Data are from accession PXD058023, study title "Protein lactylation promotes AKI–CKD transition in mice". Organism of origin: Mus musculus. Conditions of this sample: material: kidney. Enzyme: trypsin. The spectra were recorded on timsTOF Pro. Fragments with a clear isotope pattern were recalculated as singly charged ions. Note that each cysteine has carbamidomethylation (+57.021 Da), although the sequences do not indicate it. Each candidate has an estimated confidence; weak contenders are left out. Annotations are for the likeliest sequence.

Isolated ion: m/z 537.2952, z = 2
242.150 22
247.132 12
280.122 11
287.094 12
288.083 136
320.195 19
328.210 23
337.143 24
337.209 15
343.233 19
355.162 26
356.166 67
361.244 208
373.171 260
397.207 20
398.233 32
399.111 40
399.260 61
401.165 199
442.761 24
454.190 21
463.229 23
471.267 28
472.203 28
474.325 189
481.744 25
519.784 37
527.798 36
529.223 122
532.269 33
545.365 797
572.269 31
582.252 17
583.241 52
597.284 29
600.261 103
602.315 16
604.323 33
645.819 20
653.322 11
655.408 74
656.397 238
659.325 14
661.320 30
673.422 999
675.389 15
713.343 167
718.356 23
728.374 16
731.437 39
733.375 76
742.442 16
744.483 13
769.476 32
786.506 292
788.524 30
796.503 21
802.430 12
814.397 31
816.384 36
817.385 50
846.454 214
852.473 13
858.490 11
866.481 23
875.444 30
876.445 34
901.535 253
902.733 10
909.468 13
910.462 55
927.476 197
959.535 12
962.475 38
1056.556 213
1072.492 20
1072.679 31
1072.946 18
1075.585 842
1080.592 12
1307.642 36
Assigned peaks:
242.150: LQ internal
288.083: b3
343.233: y2-H2O
361.244: y2
373.171: a4
399.260: AIK[hydroxyisobutyryl] internal
401.165: b4
442.761: y7-NH3++
472.203: DDLQ internal
474.325: y3
529.223: b5
545.365: y4
572.269: a6
582.252: b6-H2O
600.261: b6
656.397: y5-NH3
673.422: y5
713.343: b7
769.476: y6-NH3
786.506: y6
901.535: y7
909.468: b8-H2O
927.476: b8
Rank 1: GDDLQAIK[hydroxyisobutyryl]K (confidence 85%); alternatively anything else (confidence 15%)
Mods: hydroxyisobutyrylation on K8 | Chemical formula: C46H80N12O17 | Share of listed intensity explained: 61% | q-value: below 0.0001 | Observed mass: 1072.576 Da | Order not shown by the fragments: G1-D2